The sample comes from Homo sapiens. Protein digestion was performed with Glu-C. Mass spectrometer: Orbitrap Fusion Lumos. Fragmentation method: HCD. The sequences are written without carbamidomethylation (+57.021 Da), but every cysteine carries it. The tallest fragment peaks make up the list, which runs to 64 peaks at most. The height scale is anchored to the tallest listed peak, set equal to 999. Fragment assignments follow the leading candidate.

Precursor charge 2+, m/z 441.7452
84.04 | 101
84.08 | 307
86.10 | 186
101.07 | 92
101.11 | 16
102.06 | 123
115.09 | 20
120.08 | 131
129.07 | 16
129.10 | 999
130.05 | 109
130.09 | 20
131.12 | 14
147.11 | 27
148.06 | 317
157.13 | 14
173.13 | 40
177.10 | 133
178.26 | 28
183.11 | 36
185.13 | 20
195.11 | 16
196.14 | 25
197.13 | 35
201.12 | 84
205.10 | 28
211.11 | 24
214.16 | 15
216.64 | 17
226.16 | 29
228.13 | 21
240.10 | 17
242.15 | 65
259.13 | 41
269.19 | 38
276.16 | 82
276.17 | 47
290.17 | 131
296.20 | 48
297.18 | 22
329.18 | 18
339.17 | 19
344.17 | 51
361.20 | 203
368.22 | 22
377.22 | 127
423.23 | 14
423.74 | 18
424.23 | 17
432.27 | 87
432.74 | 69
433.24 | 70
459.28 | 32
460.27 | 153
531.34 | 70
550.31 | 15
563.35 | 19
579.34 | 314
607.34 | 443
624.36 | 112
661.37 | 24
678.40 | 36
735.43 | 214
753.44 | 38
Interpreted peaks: 84.04 immonium E-H2O, 84.08 immonium K-NH3, 101.11 immonium K, 102.06 immonium E, 120.08 immonium F, 130.05 y1-H2O, 148.06 y1, 177.10 a2, 205.10 b2, 259.13 y2-NH3, 276.16 y2, 344.17 b3-NH3, 361.20 b3, 368.22 b6²⁺, 423.23 y3, 432.27 a4, 432.74 precursor-H2O²⁺, 433.24 precursor-NH3²⁺, 460.27 b4, 531.34 int. RVFK, 550.31 int. FRVF, 579.34 a5, 607.34 b5, 661.37 y5-NH3, 678.40 y5, 735.43 b6
Match: GFRVFKE - confident
PTMs: none | Formula: C42H63N11O10 | Calculated monoisotopic mass: 881.4759 Da | Intensity explained: 55% | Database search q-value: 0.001 | Taxon: Homo sapiens | Order not fixed by the main ion series: G1-F2